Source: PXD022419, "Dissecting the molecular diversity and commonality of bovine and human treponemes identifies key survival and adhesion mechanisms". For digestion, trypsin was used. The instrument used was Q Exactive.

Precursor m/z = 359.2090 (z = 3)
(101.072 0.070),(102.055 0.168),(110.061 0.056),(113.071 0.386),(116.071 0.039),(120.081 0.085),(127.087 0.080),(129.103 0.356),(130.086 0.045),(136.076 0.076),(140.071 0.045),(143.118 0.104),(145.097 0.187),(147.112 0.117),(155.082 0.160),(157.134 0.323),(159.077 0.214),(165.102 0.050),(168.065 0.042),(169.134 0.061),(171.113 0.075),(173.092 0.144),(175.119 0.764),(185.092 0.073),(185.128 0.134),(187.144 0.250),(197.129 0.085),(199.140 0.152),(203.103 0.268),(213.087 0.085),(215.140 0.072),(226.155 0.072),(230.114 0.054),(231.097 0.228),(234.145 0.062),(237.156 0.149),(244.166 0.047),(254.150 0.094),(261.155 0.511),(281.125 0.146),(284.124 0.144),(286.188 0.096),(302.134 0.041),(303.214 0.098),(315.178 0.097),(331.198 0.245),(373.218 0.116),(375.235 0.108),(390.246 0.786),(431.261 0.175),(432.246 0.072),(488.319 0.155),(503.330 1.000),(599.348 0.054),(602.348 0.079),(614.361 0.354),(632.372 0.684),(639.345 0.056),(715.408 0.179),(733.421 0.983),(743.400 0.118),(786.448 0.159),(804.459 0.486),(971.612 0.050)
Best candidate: GTLATEISKR
Probability: 99%
Next best: none
Elemental formula: C45H82N14O16
Calculated monoisotopic mass: 1074.6033 Da
Mass error: +1.7 ppm
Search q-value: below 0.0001
Residues whose order the peaks leave open: G1-T2
Annotation: Imm-E (102.055); internal-AT-CO (145.097); internal-AT-H2O (155.082); internal-LA-CO (157.134); b2 (159.077); internal-AT (173.092); y1 (175.119); internal-LA (185.128); internal-TL-CO (187.144); internal-TL-H2O (197.129); internal-TE-CO (203.103); internal-TE-H2O (213.087); internal-TL (215.140); internal-TE (231.097); a3 (244.166); b3-H2O (254.150); internal-ATE-H2O (284.124); y2-NH3 (286.188); internal-ATE (302.134); y2 (303.214); y3-NH3 (373.218); y3 (390.246); y4 (503.330); y5-H2O (614.361); y5 (632.372); y6-H2O (715.408); y6 (733.421); y7-H2O (786.448); y7 (804.459)